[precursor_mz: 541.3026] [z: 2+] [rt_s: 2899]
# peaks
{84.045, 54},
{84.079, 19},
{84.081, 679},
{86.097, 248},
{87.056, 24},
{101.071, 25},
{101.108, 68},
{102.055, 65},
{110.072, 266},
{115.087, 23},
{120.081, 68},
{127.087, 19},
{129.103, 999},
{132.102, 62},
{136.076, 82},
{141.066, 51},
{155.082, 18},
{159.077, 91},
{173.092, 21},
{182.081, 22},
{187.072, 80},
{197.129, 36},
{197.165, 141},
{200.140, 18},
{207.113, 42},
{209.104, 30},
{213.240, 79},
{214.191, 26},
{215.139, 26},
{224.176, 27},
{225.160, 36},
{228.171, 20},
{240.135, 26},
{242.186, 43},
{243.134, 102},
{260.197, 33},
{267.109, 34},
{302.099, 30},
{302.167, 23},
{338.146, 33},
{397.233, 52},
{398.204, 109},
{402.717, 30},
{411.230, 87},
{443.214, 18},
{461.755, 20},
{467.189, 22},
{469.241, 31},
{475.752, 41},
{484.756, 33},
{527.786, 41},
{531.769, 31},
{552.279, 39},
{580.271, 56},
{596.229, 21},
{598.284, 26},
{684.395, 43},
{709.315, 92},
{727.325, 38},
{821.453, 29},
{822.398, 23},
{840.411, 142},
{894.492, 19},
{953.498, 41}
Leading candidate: KILEEAHEL
Conf.: secure
Elemental formula: C48H80N12O16 | Theoretical neutral mass: 1080.5815 Da | Backbone bonds with an ion: 8 of 8 | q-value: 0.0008 | Measured neutral mass: 1080.591 Da
Peak labels: 84.045 = imm. E-H2O, 84.081 = imm. K-NH3, 86.097 = imm. L/I, 101.108 = a1, 102.055 = imm. E, 110.072 = imm. H, 132.102 = y1, 214.191 = a2, 224.176 = b2-H2O, 225.160 = b2-NH3, 242.186 = b2, 243.134 = y2-H2O, 338.146 = internal EAH, 398.204 = y3, 402.717 = b7-NH3²⁺, 411.230 = b7²⁺, 443.214 = internal LEEA, 467.189 = internal EEAH, 469.241 = y4, 475.752 = b8²⁺, 580.271 = y5-H2O, 598.284 = y5, 684.395 = b6, 709.315 = y6-H2O, 727.325 = y6, 821.453 = b7, 822.398 = y7-H2O, 840.411 = y7, 953.498 = y8

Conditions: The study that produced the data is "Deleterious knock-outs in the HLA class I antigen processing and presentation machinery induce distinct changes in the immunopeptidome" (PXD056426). Taxon: Homo sapiens. Sample details: strain: HAP1; material: cultured cells; extract: HLA class I immunopeptides (W6/32 immunoprecipitation). Take into account that no protease digestion was applied to these peptides. These are HCD spectra acquired on Q Exactive HF.